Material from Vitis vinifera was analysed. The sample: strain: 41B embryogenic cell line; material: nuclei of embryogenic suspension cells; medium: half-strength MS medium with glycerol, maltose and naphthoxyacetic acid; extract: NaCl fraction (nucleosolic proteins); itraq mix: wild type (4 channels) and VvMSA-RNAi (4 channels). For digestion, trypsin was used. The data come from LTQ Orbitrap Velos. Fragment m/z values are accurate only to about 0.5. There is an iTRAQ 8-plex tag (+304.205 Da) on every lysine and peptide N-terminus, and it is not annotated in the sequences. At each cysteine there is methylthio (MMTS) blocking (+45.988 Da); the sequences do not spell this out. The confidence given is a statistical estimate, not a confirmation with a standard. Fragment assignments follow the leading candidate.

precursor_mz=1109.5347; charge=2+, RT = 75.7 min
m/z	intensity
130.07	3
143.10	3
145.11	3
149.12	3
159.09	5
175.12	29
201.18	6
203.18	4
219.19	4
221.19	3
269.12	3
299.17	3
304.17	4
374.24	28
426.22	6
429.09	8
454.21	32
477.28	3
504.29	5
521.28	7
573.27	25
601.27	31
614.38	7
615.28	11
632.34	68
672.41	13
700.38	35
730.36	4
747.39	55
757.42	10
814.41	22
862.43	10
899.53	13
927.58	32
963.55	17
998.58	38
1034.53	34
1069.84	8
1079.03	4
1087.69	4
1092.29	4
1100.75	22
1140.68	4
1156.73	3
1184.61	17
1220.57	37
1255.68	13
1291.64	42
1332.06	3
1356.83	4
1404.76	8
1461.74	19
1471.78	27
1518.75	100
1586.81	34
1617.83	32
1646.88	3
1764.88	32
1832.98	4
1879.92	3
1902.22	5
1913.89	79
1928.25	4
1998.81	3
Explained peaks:
* 159.09 = imm W
* 175.12 = y1+
* 304.17 = y2+
* 426.22 = a1+
* 454.21 = b1+
* 504.29 = y4+
* 573.27 = a2+
* 601.27 = b2+
* 614.38 = y5-H2O+
* 615.28 = y5-NH3+
* 632.34 = y5+
* 672.41 = a3+
* 700.38 = b3+
* 730.36 = y6-NH3+
* 747.39 = y6+
* 757.42 = b4+
* 814.41 = b5+
* 862.43 = y7+
* 899.53 = a6+
* 927.58 = b6+
* 963.55 = y8+
* 998.58 = b7+
* 1034.53 = y9+
* 1100.75 = precursor-H2O++
* 1156.73 = a8+
* 1184.61 = b8+
* 1220.57 = y10+
* 1255.68 = b9+
* 1291.64 = y11+
* 1356.83 = b10+
* 1404.76 = y12+
* 1461.74 = y13+
* 1471.78 = b11+
* 1518.75 = y14+
* 1586.81 = b12+
* 1617.83 = y15+
* 1764.88 = y16+
Shortlist:
* CFVGGLAWATDDQSLER 99%
PTMs: only the fixed ones; Molecular formula: C89[13C]7H148N25[15N]O30S2; Matched intensity: 81%; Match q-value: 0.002; Measured neutral mass: 2217.055 Da; Order not shown by the fragments: S14-L15